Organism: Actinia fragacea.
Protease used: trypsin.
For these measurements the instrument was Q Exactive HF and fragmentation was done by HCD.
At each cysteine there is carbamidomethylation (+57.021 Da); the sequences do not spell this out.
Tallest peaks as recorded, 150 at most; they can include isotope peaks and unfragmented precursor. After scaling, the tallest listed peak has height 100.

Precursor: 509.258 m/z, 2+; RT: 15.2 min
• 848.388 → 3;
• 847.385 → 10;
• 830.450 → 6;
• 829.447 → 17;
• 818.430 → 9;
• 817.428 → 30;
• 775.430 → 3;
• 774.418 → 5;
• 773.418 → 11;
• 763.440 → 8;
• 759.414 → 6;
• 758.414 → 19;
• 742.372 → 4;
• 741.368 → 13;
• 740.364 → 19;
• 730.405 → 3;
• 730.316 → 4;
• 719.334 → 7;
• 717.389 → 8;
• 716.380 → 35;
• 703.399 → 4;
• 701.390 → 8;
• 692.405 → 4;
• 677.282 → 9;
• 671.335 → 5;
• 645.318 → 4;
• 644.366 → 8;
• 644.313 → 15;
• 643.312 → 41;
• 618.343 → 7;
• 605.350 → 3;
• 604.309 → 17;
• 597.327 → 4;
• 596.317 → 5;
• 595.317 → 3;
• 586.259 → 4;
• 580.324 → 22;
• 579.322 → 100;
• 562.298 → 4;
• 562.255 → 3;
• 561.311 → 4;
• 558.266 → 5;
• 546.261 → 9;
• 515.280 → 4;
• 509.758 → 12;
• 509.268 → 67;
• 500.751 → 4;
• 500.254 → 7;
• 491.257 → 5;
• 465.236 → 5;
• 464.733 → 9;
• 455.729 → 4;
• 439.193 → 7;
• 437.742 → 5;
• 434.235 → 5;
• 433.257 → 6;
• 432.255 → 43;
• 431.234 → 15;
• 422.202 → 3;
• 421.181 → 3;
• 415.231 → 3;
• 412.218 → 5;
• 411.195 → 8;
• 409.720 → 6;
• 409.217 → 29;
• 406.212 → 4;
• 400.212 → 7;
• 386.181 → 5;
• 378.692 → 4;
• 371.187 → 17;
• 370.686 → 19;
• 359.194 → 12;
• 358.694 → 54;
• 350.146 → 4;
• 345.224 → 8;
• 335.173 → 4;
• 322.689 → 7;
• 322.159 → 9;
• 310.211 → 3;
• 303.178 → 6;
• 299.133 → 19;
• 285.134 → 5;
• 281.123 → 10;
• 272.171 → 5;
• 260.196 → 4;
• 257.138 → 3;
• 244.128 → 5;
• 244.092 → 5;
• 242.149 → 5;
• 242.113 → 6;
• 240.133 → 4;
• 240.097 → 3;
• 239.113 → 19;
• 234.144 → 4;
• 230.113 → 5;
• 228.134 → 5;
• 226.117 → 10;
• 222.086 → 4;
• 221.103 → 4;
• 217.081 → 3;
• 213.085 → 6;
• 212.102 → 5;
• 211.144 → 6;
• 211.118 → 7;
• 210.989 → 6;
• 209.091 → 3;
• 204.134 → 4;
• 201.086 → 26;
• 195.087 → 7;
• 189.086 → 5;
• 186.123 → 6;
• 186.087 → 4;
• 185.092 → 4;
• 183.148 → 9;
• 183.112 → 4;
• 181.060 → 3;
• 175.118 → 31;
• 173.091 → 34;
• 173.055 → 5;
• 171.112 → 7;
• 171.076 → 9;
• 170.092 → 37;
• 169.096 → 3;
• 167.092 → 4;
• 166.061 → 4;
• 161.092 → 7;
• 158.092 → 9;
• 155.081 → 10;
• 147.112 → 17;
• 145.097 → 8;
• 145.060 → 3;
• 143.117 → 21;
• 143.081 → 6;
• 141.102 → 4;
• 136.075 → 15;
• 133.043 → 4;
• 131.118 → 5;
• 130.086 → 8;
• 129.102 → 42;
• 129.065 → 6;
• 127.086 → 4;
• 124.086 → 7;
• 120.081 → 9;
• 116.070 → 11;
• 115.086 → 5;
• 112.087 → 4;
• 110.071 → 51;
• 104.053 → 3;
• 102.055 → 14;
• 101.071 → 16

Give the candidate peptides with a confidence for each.
AETHFSGLR
Reliability: confident

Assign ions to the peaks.
y1 175.118; y3 345.224; y4 432.255; y5 579.322; y6 716.380; y6 2+ 358.694; y7 817.428; y7 2+ 409.217; b2 201.086; b4 439.193; b5 586.259; b7 730.316; b8 2+ 422.202; y1-NH3 158.092; y4-NH3 415.231; y5-H2O 561.311; y5-NH3 562.298; y7-H2O 2+ 400.212; y8-H2O 2+ 464.733; b4-H2O 421.181; a2 173.091; a4 411.195; a5 558.266; precursor-H2O 2+ 500.254; internal THF 386.181; E immonium 102.055; H immonium 110.071; R-NH3 immonium 112.087; F immonium 120.081; y6 2+ isotope 359.194; y7 2+ isotope 409.720; y4 isotope 433.257; y8-H2O 2+ isotope 465.236; precursor-H2O 2+ isotope 500.751; y5 isotope 580.324; y6 isotope 717.389; y7 isotope 818.430

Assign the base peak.
Identity of m/z 579.322: y5 - the last 5 residues (FSGLR), charge 1+.